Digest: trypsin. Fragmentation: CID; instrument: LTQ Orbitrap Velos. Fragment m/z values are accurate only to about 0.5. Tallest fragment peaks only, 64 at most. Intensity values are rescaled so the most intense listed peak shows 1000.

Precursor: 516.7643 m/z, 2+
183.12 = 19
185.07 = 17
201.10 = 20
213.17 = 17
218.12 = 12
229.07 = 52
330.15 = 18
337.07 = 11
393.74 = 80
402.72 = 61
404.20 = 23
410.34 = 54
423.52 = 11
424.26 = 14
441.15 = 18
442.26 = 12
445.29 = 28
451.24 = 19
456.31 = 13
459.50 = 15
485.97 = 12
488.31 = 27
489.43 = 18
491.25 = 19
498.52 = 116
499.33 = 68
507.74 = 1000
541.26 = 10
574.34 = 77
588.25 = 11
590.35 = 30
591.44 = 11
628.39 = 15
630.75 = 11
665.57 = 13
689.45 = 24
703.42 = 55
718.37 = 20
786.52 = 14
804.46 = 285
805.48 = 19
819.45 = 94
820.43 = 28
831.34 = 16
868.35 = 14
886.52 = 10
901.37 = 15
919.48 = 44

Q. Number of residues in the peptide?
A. 9 residues long.

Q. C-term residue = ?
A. K, that is, lysine.

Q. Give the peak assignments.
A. 445.29 y4, 574.34 y5, 703.42 y6, 804.46 y7, 402.72 y7^2+, 919.48 y8, 229.07 b2, 393.74 y7-H2O^2+, 507.74 prec-H2O^2+, 805.48 y7 M+1

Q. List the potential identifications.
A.
- LDTEENLAK (0.99)

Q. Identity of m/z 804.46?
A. It is y7 at m/z 804.46: the last 7 residues (TEENLAK), charge 1+.

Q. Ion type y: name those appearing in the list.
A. y4, y5, y6, y7 and y8.

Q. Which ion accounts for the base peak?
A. m/z 507.74 is identified as prec-H2O^2+, representing the whole peptide after loss of water.